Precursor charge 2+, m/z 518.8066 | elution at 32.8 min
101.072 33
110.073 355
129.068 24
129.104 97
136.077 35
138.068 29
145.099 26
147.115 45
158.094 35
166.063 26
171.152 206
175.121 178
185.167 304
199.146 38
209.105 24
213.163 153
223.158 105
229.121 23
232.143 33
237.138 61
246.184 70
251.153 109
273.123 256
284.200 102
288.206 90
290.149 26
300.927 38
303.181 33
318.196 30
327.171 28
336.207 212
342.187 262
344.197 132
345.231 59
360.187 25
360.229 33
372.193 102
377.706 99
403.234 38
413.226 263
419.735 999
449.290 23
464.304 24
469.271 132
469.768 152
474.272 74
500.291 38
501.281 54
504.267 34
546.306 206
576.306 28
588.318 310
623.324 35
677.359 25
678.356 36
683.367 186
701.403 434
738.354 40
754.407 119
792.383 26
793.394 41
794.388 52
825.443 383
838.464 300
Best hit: VVHLNEGIR, high, 99%
PTMs: none
Mass error: +15.5 ppm
Backbone bonds with an ion: 8 of 8
Neutral mass: 1035.599 Da
Labelled peaks:
ion	m/z
Imm-H	110.073
y1-NH3+	158.094
a2+	171.152
y1+	175.121
b2+	199.146
HL-CO internal	223.158
VH internal	237.138
HL internal	251.153
y2+	288.206
b3-H2O+	318.196
b3+	336.207
y3+	345.231
y7++	419.735
b4+	449.290
y8++	469.271
y4+	474.272
b5-NH3+	546.306
y5+	588.318
y6+	701.403
y7+	838.464

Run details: Sample conditions: material: bacterial cells; medium: meat simulation medium; time: exponential growth phase. Proteins were proteolysed with trypsin. The instrument was Q Exactive HF-X, and the fragmentation method was HCD.